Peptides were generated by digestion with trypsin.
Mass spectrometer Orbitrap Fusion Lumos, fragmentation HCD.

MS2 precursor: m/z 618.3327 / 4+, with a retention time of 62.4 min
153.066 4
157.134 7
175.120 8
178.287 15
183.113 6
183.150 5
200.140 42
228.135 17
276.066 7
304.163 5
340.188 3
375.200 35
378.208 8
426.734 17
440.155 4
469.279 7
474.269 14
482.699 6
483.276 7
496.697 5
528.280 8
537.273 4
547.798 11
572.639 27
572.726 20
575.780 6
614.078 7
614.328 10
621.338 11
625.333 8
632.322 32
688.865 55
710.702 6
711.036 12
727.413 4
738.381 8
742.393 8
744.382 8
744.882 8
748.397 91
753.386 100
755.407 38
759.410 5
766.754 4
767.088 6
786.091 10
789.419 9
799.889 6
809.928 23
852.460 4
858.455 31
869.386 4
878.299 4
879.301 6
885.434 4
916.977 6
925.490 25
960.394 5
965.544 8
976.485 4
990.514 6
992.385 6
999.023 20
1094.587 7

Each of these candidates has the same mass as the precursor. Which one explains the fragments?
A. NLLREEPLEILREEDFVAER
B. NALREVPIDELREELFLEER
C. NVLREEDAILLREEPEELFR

Option A.

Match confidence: near certain
Fragment matches: 753.39 y12++, 748.40 y18+++, 688.87 y11++, 200.14 a2, 755.41 b6, 375.20 y3, 632.32 y10++, 858.46 y14++, 572.64 y14+++, 925.49 b15++, 809.93 y13++, 999.02 b16++, 228.14 b2, 426.73 b7++, 474.27 y4, 711.04 y17+++ isotope, 621.34 y5, 547.80 b9++, 614.33 precursor-NH3++++ isotope, 786.09 y19+++, 378.21 b6++, 965.54 b8, 744.88 y12-H2O++ isotope, 175.12 y1, 744.38 y12-H2O++, 528.28 int(LREE), 738.38 b6-NH3, 614.08 precursor-NH3++++, 483.28 b8++, 1094.59 b9, 710.70 y17+++, 990.51 b16-NH3++, 916.98 b15-NH3++, 575.78 y9++, 304.16 y2, 727.41 a6, 852.46 b7, 340.19 int(EPL)